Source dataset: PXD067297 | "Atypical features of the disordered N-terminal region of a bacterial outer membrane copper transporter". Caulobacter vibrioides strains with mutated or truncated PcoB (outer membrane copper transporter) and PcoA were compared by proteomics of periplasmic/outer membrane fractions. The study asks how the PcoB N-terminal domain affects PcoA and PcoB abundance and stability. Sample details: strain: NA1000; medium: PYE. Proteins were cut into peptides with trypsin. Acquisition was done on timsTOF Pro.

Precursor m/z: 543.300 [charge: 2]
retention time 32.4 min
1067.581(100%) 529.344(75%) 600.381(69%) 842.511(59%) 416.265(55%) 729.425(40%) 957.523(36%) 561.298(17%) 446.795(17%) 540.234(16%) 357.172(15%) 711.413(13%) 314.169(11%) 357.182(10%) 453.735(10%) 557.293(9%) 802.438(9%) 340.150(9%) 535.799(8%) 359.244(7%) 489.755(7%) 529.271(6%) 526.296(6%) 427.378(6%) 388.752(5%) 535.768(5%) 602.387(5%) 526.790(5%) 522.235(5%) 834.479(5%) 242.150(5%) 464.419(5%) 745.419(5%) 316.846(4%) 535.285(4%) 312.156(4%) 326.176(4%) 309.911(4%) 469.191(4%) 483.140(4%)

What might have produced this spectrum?
QDLEALGALR
Reliability: 0.99

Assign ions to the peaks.
529.344 y5+
600.381 y6+
842.511 y8+
416.265 y4+
729.425 y7+
957.523 y9+
540.234 b5-NH3+
357.172 b3+
711.413 y7-H2O+
314.169 int LEA
340.150 b3-NH3+
359.244 y3+
242.150 int ALG
469.191 b4-NH3+

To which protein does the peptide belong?
Cation/multidrug efflux pump AcrB (acrB, A0A0H3CCS3), residues 765 to 774.

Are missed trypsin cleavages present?
Missed cleavages: none.